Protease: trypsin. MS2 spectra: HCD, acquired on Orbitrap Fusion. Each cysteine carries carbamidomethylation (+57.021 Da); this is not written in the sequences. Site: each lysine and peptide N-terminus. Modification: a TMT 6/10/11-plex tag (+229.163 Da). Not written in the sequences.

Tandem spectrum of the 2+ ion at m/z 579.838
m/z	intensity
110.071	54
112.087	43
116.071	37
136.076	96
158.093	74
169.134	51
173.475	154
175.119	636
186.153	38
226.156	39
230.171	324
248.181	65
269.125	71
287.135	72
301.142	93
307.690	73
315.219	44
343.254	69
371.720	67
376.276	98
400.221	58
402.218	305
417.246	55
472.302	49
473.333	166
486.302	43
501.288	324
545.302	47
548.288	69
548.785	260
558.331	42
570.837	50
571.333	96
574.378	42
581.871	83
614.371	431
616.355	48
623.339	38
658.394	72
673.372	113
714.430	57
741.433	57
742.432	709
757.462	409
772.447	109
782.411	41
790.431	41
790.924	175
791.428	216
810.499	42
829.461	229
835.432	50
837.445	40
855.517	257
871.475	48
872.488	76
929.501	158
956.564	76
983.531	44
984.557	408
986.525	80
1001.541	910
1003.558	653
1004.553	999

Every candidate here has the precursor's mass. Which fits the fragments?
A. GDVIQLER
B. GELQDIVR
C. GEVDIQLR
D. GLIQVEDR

Answer: A, GDVIQLER. Matched b and y ion counts: 12 for A, 3 for B, 4 for C and 3 for D.

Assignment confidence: firm
Explained peaks: 112.087 [imm. R-NH3], 158.093 [y1-NH3], 175.119 [y1], 230.171 [intact tag], 287.135 [y2-NH3], 400.221 [y3-NH3], 402.218 [b2], 417.246 [y3], 501.288 [b3], 545.302 [y4], 570.837 [precursor-H2O++], 571.333 [precursor-NH3++], 614.371 [b4], 658.394 [y5], 742.432 [b5], 757.462 [y6], 855.517 [b6], 872.488 [y7], 956.564 [a7], 984.557 [b7]